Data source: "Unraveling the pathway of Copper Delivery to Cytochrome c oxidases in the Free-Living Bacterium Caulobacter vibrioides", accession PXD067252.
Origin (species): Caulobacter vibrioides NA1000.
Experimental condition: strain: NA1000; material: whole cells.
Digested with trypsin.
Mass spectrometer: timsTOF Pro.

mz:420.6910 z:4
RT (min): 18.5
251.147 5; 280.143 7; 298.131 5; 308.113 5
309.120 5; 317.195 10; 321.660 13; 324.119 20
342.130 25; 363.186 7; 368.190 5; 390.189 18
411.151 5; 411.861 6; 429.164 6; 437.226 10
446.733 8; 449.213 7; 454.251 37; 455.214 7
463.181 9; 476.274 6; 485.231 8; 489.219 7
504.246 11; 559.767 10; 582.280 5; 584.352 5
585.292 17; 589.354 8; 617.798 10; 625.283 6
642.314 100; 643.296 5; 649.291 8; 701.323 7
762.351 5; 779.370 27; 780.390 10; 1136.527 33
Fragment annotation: 642.314 [y6+], 454.251 [y4+], 1136.527 [y10+], 779.370 [y7+], 342.130 [b3-H2O+], 390.189 [y7++], 585.292 [y5+], 321.660 [y6++], 504.246 [y9++], 317.195 [y3+], 437.226 [y4-NH3+], 559.767 [y10-H2O++], 446.733 [y8++], 649.291 [int PEDIHG], 455.214 [int PEDI], 625.283 [y6-NH3+], 429.164 [b4-H2O+], 411.861 [y11+++], 762.351 [y7-NH3+]
Shortlist: {"EETSPEDIHGMHAAR": "99%"}
Mods: none
Calculated monoisotopic mass: 1678.7369 Da
Explained intensity: 70%
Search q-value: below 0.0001
Source protein: Pyruvate, phosphate dikinase (CCNA_01538, A0A0H3C7L8)
Location: 449-463
Taxon: Caulobacter vibrioides